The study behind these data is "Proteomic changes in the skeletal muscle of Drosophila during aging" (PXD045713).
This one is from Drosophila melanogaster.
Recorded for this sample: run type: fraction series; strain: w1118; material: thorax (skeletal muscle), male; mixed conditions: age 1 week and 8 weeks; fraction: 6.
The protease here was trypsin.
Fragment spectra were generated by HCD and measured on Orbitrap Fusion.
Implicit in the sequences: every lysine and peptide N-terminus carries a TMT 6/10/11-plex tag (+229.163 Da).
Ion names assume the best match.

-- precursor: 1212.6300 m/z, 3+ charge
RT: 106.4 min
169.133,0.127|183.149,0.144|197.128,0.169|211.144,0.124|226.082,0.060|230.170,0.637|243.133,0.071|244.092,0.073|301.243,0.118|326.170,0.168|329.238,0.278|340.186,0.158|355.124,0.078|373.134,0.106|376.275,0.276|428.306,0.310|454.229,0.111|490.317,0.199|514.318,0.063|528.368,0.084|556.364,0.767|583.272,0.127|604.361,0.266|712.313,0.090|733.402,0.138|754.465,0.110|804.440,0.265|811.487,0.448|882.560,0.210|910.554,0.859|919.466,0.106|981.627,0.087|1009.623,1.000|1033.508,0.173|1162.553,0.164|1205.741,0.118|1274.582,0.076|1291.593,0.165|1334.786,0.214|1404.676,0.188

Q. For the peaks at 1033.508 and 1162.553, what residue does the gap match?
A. The gap amounts to 129.045; the matching residue is glutamate (E) at residue mass 129.043.

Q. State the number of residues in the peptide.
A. Number of residues: 29.

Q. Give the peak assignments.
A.
376.275  y1 +K
490.317  y2 +N
604.361  y3 +N
733.402  y4 +E
804.440  y5 +A
919.466  y6 +D
1033.508  y7 +N
1162.553  y8 +E
1291.593  y9 +E
1404.676  y10 +L
329.238  b1 +V
428.306  b2 +V
556.364  b3 +Q
754.465  b5 +PT
811.487  b6 +G
910.554  b7 +V
1009.623  b8 +V
1205.741  b10 +PV
1334.786  b11 +E
301.243  a1
528.368  a3
882.560  a7
981.627  a8
169.133  int(VP-28)
183.149  int(PL-28)
197.128  int(VP)
211.144  int(PL)
226.082  int(EN-18)
243.133  int(LE)
244.092  int(EN)
326.170  int(PVE)
340.186  int(EPL)
355.124  int(ENE-18)
373.134  int(ENE)
454.229  int(PLEN)
583.272  int(PLENE)
712.313  int(PLENEE)
230.170  tag ion

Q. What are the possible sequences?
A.
  VVQPTGVVPVEPLENEESVLEENDAENNK | confident, 99%

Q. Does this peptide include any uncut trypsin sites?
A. None present.